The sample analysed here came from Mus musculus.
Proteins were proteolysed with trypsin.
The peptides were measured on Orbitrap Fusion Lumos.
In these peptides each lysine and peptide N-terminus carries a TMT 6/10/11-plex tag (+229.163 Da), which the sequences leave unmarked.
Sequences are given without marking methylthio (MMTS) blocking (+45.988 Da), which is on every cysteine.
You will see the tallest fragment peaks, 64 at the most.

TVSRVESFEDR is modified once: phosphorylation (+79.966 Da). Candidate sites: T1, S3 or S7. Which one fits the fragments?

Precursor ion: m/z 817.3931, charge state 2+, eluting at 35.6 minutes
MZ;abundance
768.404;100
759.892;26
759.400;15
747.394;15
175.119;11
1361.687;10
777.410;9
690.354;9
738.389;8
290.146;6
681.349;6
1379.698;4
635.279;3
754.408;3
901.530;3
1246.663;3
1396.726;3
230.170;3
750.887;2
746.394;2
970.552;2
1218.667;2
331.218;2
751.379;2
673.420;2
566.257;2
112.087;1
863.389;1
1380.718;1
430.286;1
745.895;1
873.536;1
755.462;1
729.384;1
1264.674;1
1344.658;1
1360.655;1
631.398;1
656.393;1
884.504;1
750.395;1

Localization to S7 is in line with b4+ at 673.420 and b6+ at 901.530; localization to S3 is not. b1+ at 331.218, b4+ at 673.420 and b6+ at 901.530 can be explained by S7 but not by T1. Modification site S7, peptide TVSRVES[Phospho]FEDR.

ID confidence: near certain, 99%
Interpreted peaks: 112.087 = Imm-R-NH3; 175.119 = y1+; 230.170 = cleaved tag; 290.146 = y2+; 331.218 = b1+; 430.286 = b2+; 566.257 = y4+; 635.279 = y5-H3PO4+; 656.393 = b4-NH3+; 673.420 = b4+; 681.349 = b10-H3PO4++; 755.462 = b5-NH3+; 768.404 = prec-H3PO4++; 863.389 = y7-H3PO4+; 873.536 = a6+; 884.504 = b6-NH3+; 901.530 = b6+; 970.552 = b7-H3PO4+; 1246.663 = b9-H3PO4+; 1361.687 = b10-H3PO4+